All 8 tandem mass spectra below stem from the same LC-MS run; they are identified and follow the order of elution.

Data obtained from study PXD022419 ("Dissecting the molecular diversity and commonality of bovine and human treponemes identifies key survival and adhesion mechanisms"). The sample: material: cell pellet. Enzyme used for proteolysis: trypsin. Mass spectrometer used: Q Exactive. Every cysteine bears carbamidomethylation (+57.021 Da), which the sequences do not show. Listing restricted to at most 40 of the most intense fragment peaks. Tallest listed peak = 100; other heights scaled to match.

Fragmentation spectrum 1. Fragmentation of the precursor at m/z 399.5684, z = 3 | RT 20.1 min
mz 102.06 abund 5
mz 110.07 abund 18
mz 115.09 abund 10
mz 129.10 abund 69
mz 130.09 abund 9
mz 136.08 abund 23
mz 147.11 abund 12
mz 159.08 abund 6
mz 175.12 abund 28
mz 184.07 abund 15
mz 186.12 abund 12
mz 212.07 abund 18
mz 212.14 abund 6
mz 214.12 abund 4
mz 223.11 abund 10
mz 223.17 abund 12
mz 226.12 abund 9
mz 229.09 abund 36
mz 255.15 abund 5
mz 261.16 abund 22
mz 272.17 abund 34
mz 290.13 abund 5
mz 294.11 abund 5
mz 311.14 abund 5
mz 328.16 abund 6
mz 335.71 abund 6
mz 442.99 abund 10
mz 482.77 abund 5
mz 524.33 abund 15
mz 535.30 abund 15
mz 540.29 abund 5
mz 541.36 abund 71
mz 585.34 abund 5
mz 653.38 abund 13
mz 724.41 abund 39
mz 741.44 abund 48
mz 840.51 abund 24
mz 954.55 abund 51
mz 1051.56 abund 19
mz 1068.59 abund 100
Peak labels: 102.06 is E immonium, 175.12 is y1, 186.12 is int(NV-CO), 214.12 is int(NV), 226.12 is b2-NH3, 229.09 is int(NN), 255.15 is y2-NH3, 272.17 is y2, 328.16 is int(NNV), 335.71 is y5++, 524.33 is y4-NH3, 541.36 is y4, 653.38 is y5-NH3, 724.41 is y6-NH3, 741.44 is y6, 840.51 is y7, 954.55 is y8, 1068.59 is y9
Sequence: KNNVAELRPR (99%)
PTMs: none | Elemental formula: C50H89N19O15 | Observed mass: 1195.683 Da

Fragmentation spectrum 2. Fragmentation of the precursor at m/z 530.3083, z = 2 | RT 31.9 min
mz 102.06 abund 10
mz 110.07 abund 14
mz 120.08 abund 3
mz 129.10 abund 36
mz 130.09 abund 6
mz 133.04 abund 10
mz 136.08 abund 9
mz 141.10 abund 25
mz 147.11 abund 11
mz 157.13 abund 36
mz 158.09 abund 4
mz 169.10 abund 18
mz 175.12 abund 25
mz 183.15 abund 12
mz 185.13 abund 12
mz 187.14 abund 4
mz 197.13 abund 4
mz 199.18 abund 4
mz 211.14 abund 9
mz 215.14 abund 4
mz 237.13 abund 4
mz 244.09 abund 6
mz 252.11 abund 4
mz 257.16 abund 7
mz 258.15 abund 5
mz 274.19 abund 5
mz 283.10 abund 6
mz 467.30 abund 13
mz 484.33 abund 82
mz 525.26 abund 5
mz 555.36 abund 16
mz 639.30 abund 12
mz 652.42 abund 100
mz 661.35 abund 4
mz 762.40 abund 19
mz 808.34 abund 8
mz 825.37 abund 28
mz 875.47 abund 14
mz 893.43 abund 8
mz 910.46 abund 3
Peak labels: 102.06 is E immonium, 129.10 is y1-H2O, 130.09 is y1-NH3, 147.11 is y1, 157.13 is a2, 185.13 is b2, 258.15 is y2-H2O, 661.35 is y6, 762.40 is y7
Sequence: AIITNGTIEK (90%)
PTMs: none | Elemental formula: C46H82N12O16 | Observed mass: 1058.602 Da

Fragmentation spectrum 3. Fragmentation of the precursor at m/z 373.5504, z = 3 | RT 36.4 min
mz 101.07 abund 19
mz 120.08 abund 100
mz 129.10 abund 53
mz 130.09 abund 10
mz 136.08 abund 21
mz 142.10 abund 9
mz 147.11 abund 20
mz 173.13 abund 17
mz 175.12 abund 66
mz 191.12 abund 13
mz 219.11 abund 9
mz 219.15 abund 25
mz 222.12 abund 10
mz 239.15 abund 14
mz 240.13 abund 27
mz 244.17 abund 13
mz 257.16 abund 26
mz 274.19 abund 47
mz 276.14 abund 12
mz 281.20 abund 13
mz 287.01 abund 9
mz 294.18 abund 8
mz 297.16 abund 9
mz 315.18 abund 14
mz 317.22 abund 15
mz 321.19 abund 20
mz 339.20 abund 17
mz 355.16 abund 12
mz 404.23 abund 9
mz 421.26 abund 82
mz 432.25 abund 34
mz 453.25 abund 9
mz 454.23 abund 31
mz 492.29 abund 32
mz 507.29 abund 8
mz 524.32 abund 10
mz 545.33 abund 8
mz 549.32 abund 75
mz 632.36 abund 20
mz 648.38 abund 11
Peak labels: 101.07 is a1, 120.08 is F immonium, 175.12 is y1, 191.12 is int(AF-CO), 219.11 is int(AF), 239.15 is b2-H2O, 240.13 is b2-NH3, 257.16 is b2, 274.19 is y2, 276.14 is int(GAF), 339.20 is b3-NH3, 404.23 is y3-NH3, 421.26 is y3, 453.25 is b4-H2O, 454.23 is b4-NH3, 492.29 is y4, 549.32 is y5, 648.38 is y6
Sequence: QKVDVGAFVR (99%)
PTMs: none | Elemental formula: C50H83N15O14 | Observed mass: 1117.629 Da

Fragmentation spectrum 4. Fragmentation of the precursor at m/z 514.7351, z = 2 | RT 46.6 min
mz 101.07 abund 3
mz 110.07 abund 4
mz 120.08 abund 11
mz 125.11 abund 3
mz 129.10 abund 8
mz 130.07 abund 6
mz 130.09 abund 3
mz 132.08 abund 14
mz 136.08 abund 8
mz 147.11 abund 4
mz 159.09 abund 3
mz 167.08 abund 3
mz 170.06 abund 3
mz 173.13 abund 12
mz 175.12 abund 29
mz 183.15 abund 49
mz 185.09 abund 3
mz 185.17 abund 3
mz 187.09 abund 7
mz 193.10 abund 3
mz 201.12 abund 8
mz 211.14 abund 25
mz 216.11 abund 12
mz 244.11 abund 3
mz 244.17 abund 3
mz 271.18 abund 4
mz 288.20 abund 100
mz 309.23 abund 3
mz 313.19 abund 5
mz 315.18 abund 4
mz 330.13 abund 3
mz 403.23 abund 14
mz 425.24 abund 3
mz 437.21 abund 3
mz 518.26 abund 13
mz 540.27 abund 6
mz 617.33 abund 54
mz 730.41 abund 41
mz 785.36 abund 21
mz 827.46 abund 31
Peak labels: 101.07 is Q immonium, 120.08 is F immonium, 136.08 is Y immonium, 159.09 is W immonium, 175.12 is y1, 216.11 is a2, 244.11 is b2, 437.21 is y3, 785.36 is y6
Sequence: GWGYQFDR (90%)
PTMs: none | Elemental formula: C48H61N13O13 | Observed mass: 1027.456 Da
Looks chimeric with: LSPLVDDIR, charge 2, m/z 514.30; its peaks: 201.12 is b2, 288.20 is y2, 403.23 is y3, 518.26 is y4, 617.33 is y5, 730.41 is y6, 827.46 is y7

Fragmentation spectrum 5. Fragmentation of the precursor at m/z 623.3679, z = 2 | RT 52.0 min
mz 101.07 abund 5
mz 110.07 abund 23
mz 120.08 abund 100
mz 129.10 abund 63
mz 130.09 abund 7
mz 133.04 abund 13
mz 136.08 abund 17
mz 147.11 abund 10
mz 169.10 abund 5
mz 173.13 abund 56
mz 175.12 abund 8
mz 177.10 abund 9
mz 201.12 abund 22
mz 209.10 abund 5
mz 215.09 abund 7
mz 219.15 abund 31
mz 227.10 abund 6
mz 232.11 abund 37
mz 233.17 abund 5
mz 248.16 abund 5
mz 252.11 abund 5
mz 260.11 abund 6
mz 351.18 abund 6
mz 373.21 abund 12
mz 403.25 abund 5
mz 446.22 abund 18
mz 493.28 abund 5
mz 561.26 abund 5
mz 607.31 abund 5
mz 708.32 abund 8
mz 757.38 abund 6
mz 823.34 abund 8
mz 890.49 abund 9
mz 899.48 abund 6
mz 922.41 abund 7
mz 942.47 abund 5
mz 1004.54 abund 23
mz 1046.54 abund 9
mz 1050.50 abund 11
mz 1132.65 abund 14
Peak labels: 129.10 is y1-H2O, 130.09 is y1-NH3, 147.11 is y1, 248.16 is y2, 607.31 is y5, 890.49 is y8, 1004.54 is y9, 1132.65 is y10
Sequence: IKNGLIDMLTK (90%)
PTMs: none | Elemental formula: C55H100N14O16S | Observed mass: 1244.721 Da

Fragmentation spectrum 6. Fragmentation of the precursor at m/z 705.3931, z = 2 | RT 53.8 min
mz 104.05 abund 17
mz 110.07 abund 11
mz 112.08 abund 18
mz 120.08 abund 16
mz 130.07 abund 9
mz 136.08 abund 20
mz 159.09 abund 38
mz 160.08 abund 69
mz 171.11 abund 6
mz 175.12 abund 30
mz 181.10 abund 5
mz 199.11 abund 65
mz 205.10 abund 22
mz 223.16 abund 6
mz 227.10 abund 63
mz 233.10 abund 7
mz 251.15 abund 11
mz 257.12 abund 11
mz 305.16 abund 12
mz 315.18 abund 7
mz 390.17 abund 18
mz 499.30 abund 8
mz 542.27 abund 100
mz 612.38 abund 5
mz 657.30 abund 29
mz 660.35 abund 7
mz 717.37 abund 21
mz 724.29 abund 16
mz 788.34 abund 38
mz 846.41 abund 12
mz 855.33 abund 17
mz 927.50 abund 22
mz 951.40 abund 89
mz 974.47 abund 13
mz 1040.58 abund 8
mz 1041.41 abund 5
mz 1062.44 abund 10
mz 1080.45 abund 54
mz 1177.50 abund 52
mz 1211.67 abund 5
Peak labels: 175.12 is y1, 257.12 is b3, 499.30 is y5, 612.38 is y6, 927.50 is y9, 1040.58 is y10
Sequence: AQGLIGEEIPLGGR (90%)
PTMs: none | Elemental formula: C61H104N18O20 | Observed mass: 1408.772 Da
Looks chimeric with: HLEDNDMWVQEGPTTWR, charge 3, m/z 705.32; its peaks: 251.15 is b2, 660.35 is y5, 717.37 is y6, 724.29 is b6, 846.41 is y7, 855.33 is b7, 974.47 is y8, 1041.41 is b8

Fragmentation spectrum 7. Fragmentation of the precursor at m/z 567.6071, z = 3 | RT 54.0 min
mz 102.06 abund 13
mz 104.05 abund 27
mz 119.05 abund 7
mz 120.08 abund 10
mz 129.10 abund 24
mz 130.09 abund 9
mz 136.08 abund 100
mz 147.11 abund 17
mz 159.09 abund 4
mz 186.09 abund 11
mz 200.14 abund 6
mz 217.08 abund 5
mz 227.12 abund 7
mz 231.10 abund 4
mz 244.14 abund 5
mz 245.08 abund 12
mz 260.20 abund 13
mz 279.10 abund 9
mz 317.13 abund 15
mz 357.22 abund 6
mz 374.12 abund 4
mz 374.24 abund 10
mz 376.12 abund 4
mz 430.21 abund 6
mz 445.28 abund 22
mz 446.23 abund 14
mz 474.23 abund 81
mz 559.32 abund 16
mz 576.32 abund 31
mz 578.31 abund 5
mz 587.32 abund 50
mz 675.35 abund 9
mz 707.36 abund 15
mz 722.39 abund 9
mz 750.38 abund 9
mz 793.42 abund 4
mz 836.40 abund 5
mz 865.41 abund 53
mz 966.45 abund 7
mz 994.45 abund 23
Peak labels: 102.06 is E immonium, 104.05 is M immonium, 129.10 is y1-H2O, 130.09 is y1-NH3, 136.08 is Y immonium, 147.11 is y1, 186.09 is int(AN), 217.08 is int(DE-CO), 227.12 is b2-NH3, 231.10 is int(TE), 244.14 is b2, 245.08 is int(DE), 260.20 is y2, 279.10 is int(YD), 317.13 is int(MAN), 357.22 is y3-NH3, 374.24 is y3, 376.12 is int(DEM), 430.21 is int(MANL), 445.28 is y4, 446.23 is a4, 474.23 is b4, 559.32 is a5, 576.32 is y5, 587.32 is b5, 707.36 is y6, 722.39 is a6, 750.38 is b6, 836.40 is y7, 865.41 is b7, 994.45 is b8
Sequence: SRTEIYDEMMANLK (99%)
PTMs: none | Elemental formula: C71H117N19O25S2 | Observed mass: 1699.799 Da

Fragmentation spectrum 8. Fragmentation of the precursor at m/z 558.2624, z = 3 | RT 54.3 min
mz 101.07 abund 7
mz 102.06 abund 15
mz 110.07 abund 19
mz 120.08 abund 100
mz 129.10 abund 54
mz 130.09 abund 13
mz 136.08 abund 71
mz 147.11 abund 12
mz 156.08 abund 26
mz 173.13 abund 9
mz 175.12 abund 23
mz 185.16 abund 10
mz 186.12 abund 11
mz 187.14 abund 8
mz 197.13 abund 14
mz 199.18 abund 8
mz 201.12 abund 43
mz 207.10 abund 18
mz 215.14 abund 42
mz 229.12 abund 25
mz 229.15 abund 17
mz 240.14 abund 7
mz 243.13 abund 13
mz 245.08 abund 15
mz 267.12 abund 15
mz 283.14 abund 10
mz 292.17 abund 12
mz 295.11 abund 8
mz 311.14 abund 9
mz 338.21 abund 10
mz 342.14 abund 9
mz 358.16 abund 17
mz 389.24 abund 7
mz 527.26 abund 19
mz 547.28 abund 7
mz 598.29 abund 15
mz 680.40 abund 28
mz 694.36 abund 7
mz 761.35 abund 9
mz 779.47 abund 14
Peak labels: 102.06 is E immonium, 110.07 is H immonium, 120.08 is F immonium, 136.08 is Y immonium, 156.08 is y1, 186.12 is int(GK), 201.12 is int(DI-CO), 215.14 is a2, 229.12 is int(DI), 243.13 is b2, 245.08 is int(ED), 267.12 is int(MY-CO), 283.14 is int(YF-CO), 295.11 is int(MY), 311.14 is int(YF), 342.14 is y3, 358.16 is b3, 527.26 is y5, 598.29 is y6, 761.35 is y7
Sequence: LEDIMYFYAGKGEH (99%)
PTMs: none | Elemental formula: C77H109N17O23S | Observed mass: 1671.765 Da